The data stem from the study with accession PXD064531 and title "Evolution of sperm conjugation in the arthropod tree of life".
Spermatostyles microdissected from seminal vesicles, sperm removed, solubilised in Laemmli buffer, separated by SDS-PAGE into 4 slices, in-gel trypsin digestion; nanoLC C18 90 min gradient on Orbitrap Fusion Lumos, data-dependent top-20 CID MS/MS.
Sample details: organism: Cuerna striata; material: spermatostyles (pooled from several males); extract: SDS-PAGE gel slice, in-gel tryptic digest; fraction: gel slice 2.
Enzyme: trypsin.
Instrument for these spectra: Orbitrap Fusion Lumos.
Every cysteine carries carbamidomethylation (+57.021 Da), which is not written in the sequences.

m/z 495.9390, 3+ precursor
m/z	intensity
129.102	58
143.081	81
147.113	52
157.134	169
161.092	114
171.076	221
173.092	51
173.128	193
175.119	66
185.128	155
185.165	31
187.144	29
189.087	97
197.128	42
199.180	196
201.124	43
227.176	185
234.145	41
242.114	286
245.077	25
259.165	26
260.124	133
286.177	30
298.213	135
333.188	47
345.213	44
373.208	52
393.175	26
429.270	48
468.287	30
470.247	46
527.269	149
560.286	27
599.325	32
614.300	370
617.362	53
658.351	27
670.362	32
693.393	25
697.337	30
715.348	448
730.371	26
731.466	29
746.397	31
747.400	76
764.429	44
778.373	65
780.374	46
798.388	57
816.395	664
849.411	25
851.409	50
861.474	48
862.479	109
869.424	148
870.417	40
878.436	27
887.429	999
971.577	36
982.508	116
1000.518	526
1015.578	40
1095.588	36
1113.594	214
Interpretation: STAILLATTSGHSAR
Conf.: high, 99%
Runners-up: none close
Mods: none; Error: +0.3 ppm; Explained intensity: 78%; Cleavages seen: 12 of 14; Precursor neutral mass: 1484.795 Da
Fragment ions: 157.134 int(AI-CO) | 161.092 a2 | 171.076 b2-H2O | 173.092 int(TA) | 175.119 y1 | 185.128 int(AI) | 189.087 b2 | 199.180 int(IL-CO) | 227.176 int(IL) | 242.114 b3-H2O | 260.124 b3 | 286.177 int(TAI) | 298.213 int(AIL) | 333.188 y3 | 345.213 a4 | 373.208 b4 | 470.247 y4 | 527.269 y5 | 614.300 y6 | 697.337 y7-H2O | 715.348 y7 | 798.388 y8-H2O | 816.395 y8 | 869.424 y9-H2O | 887.429 y9 | 982.508 y10-H2O | 1000.518 y10 | 1095.588 y11-H2O | 1113.594 y11